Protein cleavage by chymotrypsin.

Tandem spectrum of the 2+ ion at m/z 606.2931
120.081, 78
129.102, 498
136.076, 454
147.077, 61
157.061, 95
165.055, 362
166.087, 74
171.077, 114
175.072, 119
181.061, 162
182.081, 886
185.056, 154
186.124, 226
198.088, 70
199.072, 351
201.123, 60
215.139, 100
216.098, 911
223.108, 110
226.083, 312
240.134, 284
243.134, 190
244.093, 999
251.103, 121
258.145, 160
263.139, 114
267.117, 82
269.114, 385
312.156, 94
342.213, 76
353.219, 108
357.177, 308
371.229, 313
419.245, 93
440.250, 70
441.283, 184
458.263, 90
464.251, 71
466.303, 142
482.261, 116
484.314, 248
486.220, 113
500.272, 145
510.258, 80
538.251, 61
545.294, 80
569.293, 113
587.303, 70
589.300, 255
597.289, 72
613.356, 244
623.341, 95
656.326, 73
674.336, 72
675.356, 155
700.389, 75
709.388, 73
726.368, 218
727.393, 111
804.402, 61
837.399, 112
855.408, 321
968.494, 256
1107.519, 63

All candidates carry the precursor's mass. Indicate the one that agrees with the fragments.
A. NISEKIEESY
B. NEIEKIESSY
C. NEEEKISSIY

NEIEKIESSY, candidate B.

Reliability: almost certain
Labelled peaks: 244.093 b2, 216.098 a2, 182.081 y1, 136.076 Y immonium, 269.114 y2, 855.408 y7, 371.229 int(IEK), 226.083 b2-H2O, 357.177 b3, 240.134 int(EK-H2O), 968.494 y8, 484.314 int(IEKI), 726.368 y6, 243.134 int(EI), 258.145 int(EK), 500.272 int(EIEK), 251.103 y2-H2O, 175.072 int(SS), 486.220 b4, 837.399 y7-H2O, 727.393 b6, 353.219 int(IEK-H2O), 215.139 int(EI-CO), 157.061 int(SS-H2O), 458.263 int(KIES), 709.388 b6-H2O, 597.289 parent-H2O(2+), 147.077 int(SS-CO)